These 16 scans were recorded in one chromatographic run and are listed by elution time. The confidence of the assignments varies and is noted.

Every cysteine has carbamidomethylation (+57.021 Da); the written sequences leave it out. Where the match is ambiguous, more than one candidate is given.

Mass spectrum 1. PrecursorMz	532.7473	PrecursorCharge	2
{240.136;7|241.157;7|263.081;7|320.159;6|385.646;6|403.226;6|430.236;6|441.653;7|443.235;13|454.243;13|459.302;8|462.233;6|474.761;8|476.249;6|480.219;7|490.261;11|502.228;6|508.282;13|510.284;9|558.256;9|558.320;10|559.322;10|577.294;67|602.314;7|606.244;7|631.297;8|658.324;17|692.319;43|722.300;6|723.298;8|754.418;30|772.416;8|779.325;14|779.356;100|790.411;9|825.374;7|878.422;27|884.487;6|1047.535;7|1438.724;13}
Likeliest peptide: GEVSDSSIDR, 0.99
Formula: C41H69N13O20
Peak annotations: y3 at 403.226, y4 at 490.261, y5 at 577.294, y6 at 692.319, y7 at 779.356, y8 at 878.422

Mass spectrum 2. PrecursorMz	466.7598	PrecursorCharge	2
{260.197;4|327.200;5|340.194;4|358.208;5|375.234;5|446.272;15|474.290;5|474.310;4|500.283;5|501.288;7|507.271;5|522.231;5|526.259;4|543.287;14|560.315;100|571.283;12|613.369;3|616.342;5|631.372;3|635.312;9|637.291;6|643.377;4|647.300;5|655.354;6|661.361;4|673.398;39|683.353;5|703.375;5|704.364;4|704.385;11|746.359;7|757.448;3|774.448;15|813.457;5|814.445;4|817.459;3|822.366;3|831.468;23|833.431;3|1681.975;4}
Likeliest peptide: TGTINASLR, 0.99
Formula: C38H69N13O14
Peak annotations: y3-NH3 at 358.208, y3 at 375.234, y4 at 446.272, y5-NH3 at 543.287, y5 at 560.315, y6 at 673.398, y7 at 774.448, y8-H2O at 813.457, y8-NH3 at 814.445, y8 at 831.468

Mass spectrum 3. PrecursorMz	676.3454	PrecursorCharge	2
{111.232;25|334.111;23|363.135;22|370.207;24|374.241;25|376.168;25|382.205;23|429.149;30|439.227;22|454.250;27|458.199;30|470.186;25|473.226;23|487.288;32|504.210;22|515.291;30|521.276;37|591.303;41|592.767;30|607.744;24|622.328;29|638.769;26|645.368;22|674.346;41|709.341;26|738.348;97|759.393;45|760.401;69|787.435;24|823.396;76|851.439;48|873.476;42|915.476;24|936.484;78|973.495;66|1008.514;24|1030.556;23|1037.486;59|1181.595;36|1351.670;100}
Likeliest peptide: AVSSALNSTM(+15.99)NLK, 0.99
Formula: C55H98N16O21S
Peak annotations: int. TM(+15.99)N at 363.135, y3 at 374.241, y4 at 521.276, y11^2 at 591.303, y5 at 622.328, y6 at 709.341, y7 at 823.396, y8 at 936.484, y10-CH4SO at 1030.556, y11 at 1181.595

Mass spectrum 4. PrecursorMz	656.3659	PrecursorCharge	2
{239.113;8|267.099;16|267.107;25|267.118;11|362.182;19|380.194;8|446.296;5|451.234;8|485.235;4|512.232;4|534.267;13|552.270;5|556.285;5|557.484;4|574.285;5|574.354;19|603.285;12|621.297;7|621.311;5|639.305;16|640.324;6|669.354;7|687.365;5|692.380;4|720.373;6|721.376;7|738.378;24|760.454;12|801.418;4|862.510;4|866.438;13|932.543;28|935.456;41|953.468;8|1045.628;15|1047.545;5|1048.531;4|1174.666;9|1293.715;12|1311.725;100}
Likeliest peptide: HEIATSVQSIVK, 0.99
Formula: C57H98N16O19
Peak annotations: a2 at 239.113, b2 at 267.107, b3-H2O at 362.182, b3 at 380.194, y4 at 446.296, b4 at 451.234, b5-H2O at 534.267, b5 at 552.270, y5 at 574.354, b6-H2O at 621.297, b6 at 639.305, b7-H2O at 720.373, b7 at 738.378, y7 at 760.454, b8 at 866.438, y9 at 932.543, b9-H2O at 935.456, b9 at 953.468, y10 at 1045.628, b10-H2O at 1048.531, y11 at 1174.666, p at 1311.725

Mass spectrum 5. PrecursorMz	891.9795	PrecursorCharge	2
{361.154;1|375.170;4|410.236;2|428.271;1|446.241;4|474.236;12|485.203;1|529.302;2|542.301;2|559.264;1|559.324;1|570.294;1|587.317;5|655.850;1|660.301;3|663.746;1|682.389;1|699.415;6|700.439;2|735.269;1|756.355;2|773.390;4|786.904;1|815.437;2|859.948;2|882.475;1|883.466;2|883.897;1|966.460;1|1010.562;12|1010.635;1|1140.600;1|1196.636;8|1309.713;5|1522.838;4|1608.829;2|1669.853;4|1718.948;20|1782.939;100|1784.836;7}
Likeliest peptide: IM(+15.99)NVIGEPVDERGPIK, 0.90
Formula: C77H131N21O25S
Peak annotations: int. M(+15.99)NV at 361.154, b3 at 375.170, a4 at 446.241, b4 at 474.236, a5 at 559.324, b5-NH3 at 570.294, b5 at 587.317, y6-NH3 at 682.389, y6 at 699.415, b7-NH3 at 756.355, b7 at 773.390, p-NH3^2 at 883.466, y9 at 1010.562, y11 at 1196.636, y12 at 1309.713, y14 at 1522.838, y15 at 1669.853, p at 1782.939

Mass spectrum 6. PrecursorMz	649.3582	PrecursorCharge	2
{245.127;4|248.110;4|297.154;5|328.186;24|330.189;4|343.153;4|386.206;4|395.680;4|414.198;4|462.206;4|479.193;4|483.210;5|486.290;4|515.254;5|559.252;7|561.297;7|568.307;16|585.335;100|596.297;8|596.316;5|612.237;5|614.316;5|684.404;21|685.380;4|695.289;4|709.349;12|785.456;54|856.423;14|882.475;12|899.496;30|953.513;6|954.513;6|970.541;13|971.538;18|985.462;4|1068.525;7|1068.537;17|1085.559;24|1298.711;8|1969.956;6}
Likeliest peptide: VIDANTVPAIER, 0.99
Formula: C56H96N16O19
Peak annotations: b3 at 328.186, int. ANTV at 386.206, int. IDAN at 414.198, y5-NH3 at 568.307, y5 at 585.335, b6-H2O at 596.297, b6 at 614.316, y6 at 684.404, y7 at 785.456, y8-NH3 at 882.475, y8 at 899.496, y9-NH3 at 953.513, y9-NH3 isotope at 954.513, y9 at 970.541, y10-NH3 at 1068.537, y10 at 1085.559

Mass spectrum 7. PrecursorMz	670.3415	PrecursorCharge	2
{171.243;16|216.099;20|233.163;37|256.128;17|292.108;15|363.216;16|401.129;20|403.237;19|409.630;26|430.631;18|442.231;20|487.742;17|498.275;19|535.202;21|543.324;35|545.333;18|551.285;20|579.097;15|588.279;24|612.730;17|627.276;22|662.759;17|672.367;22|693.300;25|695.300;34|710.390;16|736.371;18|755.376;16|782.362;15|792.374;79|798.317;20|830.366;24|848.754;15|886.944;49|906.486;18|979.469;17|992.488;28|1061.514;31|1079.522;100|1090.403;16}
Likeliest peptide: FISSLVSDESQK, 0.90
Formula: C58H94N14O22
Peak annotations: a2 at 233.163, y9-H2O^2 at 487.742, y6 at 693.300, y7 at 792.374, y9 at 992.488, y10-H2O at 1061.514, y10 at 1079.522

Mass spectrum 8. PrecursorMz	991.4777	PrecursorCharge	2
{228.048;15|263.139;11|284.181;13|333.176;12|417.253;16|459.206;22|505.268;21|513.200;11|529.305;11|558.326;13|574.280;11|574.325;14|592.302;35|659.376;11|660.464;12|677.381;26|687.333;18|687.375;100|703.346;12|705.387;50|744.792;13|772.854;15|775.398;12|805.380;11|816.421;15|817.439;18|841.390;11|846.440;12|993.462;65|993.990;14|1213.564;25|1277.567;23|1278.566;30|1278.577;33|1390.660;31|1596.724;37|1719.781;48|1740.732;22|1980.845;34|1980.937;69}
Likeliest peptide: YVIESLPEEM(+15.99)QTEELR, 0.90
Formula: C85H136N20O32S
Peak annotations: b2 at 263.139, y3 at 417.253, b4 at 505.268, b5 at 592.302, b6-H2O at 687.375, b6 at 705.387, y6 at 775.398, y10 at 1277.567, y10 isotope at 1278.566, y10 isotope at 1278.577, y11 at 1390.660

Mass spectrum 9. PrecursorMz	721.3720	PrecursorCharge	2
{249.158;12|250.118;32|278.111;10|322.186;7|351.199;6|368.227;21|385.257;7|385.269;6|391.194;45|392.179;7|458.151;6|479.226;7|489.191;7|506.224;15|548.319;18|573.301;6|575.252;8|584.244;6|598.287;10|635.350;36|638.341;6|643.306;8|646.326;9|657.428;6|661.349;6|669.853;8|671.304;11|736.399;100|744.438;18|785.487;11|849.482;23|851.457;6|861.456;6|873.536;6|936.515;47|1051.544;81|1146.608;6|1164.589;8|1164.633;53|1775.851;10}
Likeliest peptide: NYLDSITSYPIR, 0.99
Formula: C65H100N16O21
Peak annotations: a2 at 250.118, b2 at 278.111, y3-NH3 at 368.227, y3 at 385.257, b3 at 391.194, int. YLD at 392.179, b4 at 506.224, y4 at 548.319, b5-H2O at 575.252, y5 at 635.350, y6 at 736.399, y7 at 849.482, y8 at 936.515, y9 at 1051.544, y10-H2O at 1146.608, y10 at 1164.633

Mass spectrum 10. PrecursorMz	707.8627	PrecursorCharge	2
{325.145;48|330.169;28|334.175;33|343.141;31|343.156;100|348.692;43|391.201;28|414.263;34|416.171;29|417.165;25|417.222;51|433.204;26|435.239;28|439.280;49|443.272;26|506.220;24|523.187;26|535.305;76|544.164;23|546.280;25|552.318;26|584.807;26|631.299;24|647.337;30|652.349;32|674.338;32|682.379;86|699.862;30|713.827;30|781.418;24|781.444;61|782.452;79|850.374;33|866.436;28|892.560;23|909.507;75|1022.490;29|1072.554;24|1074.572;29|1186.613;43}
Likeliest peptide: DLNYQVFTSISK, 0.99
Formula: C64H99N15O21
Peak annotations: b3-H2O at 325.145, b3 at 343.156, b4 at 506.220, y5 at 535.305, y10-H2O^2 at 584.807, y6 at 682.379, y7 at 781.444, y8 at 909.507, y9 at 1072.554, y10 at 1186.613

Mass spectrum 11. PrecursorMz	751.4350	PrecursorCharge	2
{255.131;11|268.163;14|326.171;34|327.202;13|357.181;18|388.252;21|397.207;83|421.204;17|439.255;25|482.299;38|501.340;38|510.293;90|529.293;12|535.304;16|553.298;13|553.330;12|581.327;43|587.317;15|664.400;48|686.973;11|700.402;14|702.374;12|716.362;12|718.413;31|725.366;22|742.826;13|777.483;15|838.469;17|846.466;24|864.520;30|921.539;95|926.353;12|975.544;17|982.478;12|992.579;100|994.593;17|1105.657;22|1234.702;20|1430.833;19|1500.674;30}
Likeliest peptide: APVEIAGSIYLLQK, 0.99
Formula: C70H116N16O20
Peak annotations: b3 at 268.163, int. PVE at 326.171, y3 at 388.252, b4 at 397.207, int. GSIY at 421.204, int. PVEI at 439.255, a5 at 482.299, y4 at 501.340, b5 at 510.293, y10^2 at 553.330, b6 at 581.327, y5 at 664.400, y6 at 777.483, b9 at 838.469, y7 at 864.520, y8 at 921.539, y9-NH3 at 975.544, y9 at 992.579, y10 at 1105.657, y11 at 1234.702, y13 at 1430.833

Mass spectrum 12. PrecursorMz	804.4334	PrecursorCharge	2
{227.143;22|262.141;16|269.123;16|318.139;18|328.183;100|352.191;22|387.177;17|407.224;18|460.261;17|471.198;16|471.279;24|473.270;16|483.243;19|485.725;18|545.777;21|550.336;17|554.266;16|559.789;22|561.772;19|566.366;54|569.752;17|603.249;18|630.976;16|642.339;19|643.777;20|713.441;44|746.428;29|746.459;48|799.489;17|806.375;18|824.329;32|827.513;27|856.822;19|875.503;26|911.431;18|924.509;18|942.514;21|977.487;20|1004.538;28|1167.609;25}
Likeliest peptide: IVDLYEEPVLYVR, 0.99
Formula: C76H118N16O22
Peak annotations: b3 at 328.183, y4 at 550.336, y6 at 746.459, y7 at 875.503, y8 at 1004.538, y9 at 1167.609

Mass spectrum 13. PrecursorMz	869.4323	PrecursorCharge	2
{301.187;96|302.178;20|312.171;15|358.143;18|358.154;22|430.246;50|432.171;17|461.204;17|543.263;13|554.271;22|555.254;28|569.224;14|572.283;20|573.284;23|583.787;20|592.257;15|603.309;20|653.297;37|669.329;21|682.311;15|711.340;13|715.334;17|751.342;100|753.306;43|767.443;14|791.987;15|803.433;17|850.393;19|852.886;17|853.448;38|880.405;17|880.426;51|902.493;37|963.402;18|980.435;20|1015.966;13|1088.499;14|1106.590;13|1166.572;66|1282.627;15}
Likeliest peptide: TIGWNPSEFEYIPGK, 0.90
Formula: C82H116N18O24
Peak annotations: y3 at 301.187, int. GWN at 358.154, int. PSEF at 461.204, b5-H2O at 554.271, b5-NH3 at 555.254, int. EFEY at 569.224, b5 at 572.283, y10^2 at 583.787, b6 at 669.329, int. PSEFEY at 753.306, y7 at 853.448, y10 at 1166.572

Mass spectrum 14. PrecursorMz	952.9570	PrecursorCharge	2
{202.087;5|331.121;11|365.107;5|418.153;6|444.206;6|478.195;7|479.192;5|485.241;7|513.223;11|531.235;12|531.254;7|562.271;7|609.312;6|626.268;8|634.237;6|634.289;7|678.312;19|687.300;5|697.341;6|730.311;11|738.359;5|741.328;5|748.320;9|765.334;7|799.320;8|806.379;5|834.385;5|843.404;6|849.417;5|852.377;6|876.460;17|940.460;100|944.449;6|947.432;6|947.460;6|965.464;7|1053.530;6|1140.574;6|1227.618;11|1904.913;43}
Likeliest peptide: SLSNEFSSLPFSFM(+15.99)PAK, 0.90
Formula: C87H129N19O27S
Peak annotations: int. LSNE at 444.206, int. SNEF at 478.195, b5-H2O at 513.223, b5 at 531.235, y10-NH3^2 at 562.271, y5 at 609.312, int. PFSFM(+15.99) at 626.268, b6 at 678.312, b7-NH3 at 748.320, b7 at 765.334, y7 at 843.404, b8 at 852.377, y8-CH4SO at 876.460, y8 at 940.460, p-NH3^2 at 944.449, b9-H2O at 947.460, b9 at 965.464, y9 at 1053.530, y10 at 1140.574, y11 at 1227.618, p at 1904.913

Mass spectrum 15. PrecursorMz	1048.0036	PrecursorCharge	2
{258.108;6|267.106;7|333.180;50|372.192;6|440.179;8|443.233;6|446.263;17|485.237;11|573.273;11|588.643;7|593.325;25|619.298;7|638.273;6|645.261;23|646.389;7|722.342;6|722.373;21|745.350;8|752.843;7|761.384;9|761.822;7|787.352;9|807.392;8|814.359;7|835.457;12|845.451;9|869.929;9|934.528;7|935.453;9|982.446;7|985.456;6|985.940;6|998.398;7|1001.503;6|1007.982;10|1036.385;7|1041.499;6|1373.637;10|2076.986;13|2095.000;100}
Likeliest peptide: NLEQCSVSQDVLEFIDAK, 0.99
Formula: C89H143N23O33S
Peak annotations: y3 at 333.180, y4 at 446.263, b4 at 485.237, y5 at 593.325, b5 at 645.261, y6 at 722.373, y7 at 835.457, y15^2 at 869.929, y8 at 934.528, b12 at 1373.637, p at 2095.000

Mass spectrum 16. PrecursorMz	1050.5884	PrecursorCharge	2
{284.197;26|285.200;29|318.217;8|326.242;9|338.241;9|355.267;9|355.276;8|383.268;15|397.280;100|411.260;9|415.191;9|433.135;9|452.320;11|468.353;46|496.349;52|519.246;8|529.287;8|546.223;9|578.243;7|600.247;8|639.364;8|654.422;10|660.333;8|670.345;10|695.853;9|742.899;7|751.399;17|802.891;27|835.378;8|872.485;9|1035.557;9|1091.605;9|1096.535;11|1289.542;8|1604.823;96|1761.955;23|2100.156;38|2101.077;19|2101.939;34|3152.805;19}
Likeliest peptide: GLILVPTGDSLYTPIENIGK, 0.60 or anything else, 0.40
Peak annotations: b3 at 284.197, int. ILV at 326.242, b4 at 397.280, int. LVPT at 411.260, a5 at 468.353, b5 at 496.349, y15 at 1604.823, p at 2100.156

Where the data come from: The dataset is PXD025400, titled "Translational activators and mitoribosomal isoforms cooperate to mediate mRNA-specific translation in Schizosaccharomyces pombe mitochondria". Taxonomy: Schizosaccharomyces pombe 927. Experimental condition: material: mitochondria; extract: anti-cMyc immunoprecipitate. The enzyme used for digestion was trypsin. Measurements were performed with timsTOF Pro as the instrument.